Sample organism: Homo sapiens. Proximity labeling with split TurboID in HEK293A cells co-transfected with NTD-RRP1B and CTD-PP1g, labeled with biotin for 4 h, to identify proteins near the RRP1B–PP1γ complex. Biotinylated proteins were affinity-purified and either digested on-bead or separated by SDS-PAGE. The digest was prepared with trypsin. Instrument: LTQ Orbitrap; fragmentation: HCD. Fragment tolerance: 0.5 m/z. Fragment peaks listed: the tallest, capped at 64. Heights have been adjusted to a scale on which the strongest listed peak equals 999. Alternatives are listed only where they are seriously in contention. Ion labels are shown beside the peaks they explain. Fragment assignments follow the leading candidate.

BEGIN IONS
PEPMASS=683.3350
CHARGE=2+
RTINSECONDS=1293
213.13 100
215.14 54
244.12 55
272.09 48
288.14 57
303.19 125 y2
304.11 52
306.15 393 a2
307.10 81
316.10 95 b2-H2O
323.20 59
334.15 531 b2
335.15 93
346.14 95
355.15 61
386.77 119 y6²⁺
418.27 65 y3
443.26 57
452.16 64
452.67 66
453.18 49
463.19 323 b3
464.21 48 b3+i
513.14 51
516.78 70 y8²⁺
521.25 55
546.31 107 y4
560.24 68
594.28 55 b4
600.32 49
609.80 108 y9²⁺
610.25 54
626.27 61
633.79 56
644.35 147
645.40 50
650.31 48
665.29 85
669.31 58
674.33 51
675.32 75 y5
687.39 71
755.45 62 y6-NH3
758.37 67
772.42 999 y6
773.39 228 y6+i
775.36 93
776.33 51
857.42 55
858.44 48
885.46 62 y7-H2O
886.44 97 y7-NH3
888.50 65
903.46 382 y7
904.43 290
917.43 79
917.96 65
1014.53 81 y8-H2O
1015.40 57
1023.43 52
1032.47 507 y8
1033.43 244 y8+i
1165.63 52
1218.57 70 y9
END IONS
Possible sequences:
* FWEMPEKDRK 0.99
Calculated mass: 1364.6547 Da
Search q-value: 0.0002
Protein match: ESF1 homolog (ESF1, Q9H501)
Taxon: Homo sapiens
Residues whose order the peaks leave open: R9-K10